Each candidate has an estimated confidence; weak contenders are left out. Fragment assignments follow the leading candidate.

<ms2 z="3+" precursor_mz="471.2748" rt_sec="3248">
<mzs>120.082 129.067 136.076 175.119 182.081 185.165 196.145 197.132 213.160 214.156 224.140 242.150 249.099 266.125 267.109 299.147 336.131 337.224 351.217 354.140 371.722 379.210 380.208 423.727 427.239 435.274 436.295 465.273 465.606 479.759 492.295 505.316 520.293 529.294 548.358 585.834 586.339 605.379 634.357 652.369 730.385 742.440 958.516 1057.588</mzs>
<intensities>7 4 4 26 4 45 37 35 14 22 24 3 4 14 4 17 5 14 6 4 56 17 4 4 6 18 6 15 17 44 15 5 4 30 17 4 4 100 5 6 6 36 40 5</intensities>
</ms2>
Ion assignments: 120.08: imm(F); 175.12: y1; 185.17: internal IV-CO; 213.16: internal IV; 214.16: a2; 224.14: b2-H2O; 242.15: b2; 249.10: internal EH-H2O; 267.11: internal EH; 336.13: internal SEH-H2O; 337.22: b3-H2O; 354.14: internal SEH; 371.72: y6²⁺; 423.73: b8-H2O²⁺; 427.24: y7-H2O²⁺; 435.27: y3; 436.30: b4-H2O; 465.27: p-H2O³⁺; 465.61: p-NH3³⁺; 479.76: y8²⁺; 520.29: y9-H2O²⁺; 529.29: y9²⁺; 548.36: y4; 585.83: y10²⁺; 586.34: y10²⁺ iso1; 605.38: y5; 652.37: b6-H2O; 742.44: y6; 958.52: y8; 1057.59: y9
Interpretation: QLIVSEHGLFIR (confidence 99%)
PTMs: none
Formula: C65H106N18O17
Calculated mass: 1410.7983 Da
Precursor error: +3.0 ppm
Intensity explained: 77%
Bond coverage: 8 of 11
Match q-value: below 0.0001
Protein's organism: Brucella abortus

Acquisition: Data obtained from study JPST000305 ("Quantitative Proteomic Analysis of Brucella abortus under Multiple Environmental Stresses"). Sample: Brucella abortus. Recorded for this sample: strain: 104-M; material: cells. Digestion protease: trypsin. Spectra from Q Exactive.